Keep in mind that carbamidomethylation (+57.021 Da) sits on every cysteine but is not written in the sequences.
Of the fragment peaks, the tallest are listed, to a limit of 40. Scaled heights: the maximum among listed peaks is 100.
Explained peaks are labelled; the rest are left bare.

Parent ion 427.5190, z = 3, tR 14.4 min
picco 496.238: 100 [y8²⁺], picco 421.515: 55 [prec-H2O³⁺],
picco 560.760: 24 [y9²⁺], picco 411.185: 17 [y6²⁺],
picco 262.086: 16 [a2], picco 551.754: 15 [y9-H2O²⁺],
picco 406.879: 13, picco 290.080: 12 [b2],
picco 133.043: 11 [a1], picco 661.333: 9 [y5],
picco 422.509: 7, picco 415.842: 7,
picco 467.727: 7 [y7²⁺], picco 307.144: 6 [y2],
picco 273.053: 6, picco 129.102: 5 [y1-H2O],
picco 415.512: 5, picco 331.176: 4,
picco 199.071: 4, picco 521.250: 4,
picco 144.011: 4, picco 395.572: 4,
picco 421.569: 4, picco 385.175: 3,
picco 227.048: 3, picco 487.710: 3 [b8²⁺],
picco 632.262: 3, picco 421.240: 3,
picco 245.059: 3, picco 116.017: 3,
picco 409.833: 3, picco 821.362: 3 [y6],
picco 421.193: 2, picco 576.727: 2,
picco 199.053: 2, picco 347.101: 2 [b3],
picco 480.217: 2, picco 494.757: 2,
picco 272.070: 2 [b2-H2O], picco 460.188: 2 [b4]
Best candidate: CEGLCPKECK
Assignment confidence: 0.99
Close rivals: -
Modified residues: only the fixed ones | Theoretical neutral mass: 1279.5359 Da | Mass error: -0.6 ppm | Matched intensity: 75% | Neutral mass: 1279.535 Da

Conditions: Recorded for this sample: run type: standard. Ions fragmented via HCD. These are synthetic peptides, not a digest.